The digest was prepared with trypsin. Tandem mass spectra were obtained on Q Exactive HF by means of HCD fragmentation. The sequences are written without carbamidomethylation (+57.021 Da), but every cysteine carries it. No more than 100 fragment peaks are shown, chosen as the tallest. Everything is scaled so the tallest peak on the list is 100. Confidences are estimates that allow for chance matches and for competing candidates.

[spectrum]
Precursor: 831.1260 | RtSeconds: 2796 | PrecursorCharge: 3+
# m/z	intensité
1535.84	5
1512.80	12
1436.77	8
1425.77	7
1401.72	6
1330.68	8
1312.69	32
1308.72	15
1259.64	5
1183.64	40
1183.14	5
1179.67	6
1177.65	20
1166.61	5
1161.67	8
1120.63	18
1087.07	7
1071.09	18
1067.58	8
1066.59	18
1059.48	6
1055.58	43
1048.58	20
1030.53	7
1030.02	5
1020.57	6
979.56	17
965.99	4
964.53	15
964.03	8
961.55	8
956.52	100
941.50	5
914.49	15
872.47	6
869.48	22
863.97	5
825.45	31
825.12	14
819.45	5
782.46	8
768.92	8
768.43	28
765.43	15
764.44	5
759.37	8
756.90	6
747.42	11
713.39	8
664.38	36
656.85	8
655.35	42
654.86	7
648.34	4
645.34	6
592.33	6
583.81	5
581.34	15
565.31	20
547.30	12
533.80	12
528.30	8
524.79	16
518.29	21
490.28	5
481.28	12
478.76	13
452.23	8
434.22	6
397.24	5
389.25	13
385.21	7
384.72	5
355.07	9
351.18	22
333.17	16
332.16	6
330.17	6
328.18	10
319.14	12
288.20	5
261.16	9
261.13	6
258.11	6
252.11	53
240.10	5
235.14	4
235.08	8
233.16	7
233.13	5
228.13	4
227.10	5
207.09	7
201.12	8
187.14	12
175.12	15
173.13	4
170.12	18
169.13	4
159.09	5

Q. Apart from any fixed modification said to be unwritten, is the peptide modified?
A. Yes. What should be reported: hydroxyisobutyrylation on K8.

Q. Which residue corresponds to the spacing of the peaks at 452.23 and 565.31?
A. That is a gap of 113.08, so it matches leucine or isoleucine (L/I) (residue mass 113.08).

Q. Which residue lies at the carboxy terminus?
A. Arginine [R].

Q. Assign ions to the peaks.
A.
ion	m/z
int VT-CO	173.13
y_1	175.12
int VT	201.12
int QV	228.13
b_2-NH3	235.08
int EQ-H2O	240.10
b_2	252.11
int EQ	258.11
y_2	288.20
y_5++	328.18
int SLE	330.17
b_3-H2O	333.17
b_3	351.18
y_6++	384.72
y_3	389.25
b_4-H2O	434.22
b_4	452.23
y_8++	478.76
b_8-H2O++	481.28
b_8++	490.28
y_4	518.29
b_9-H2O++	524.79
y_9++	528.30
b_9++	533.80
b_5-H2O	547.30
b_5	565.31
b_10-H2O++	581.34
y_10-NH3++	583.81
y_10++	592.33
b_11++	654.86
y_5	655.35
y_11++	656.85
b_6	664.38
y_12++	713.39
b_7-H2O	747.42
y_13++	756.90
b_7	765.43
y_6	768.43
precursor-H2O+++	825.12
precursor-NH3+++	825.45
y_14++	863.97
y_7	869.48
y_15++	914.49
y_8	956.52
b_8-H2O	961.55
y_16++	964.03
y_16++ M+1	964.53
b_8	979.56
y_17++	1020.57
b_9-H2O	1048.58
y_9	1055.58
b_9	1066.59
y_18++	1071.09
y_19++	1120.63
b_10-H2O	1161.67
y_10-NH3	1166.61
y_20++	1177.65
b_10	1179.67
y_10	1183.64
b_11	1308.72
y_11	1312.69
y_12	1425.77
b_12	1436.77
y_13	1512.80
b_13	1535.84

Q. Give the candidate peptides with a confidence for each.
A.
* HNVTIVTK(hib)SLEQVSTLHETIR: 0.90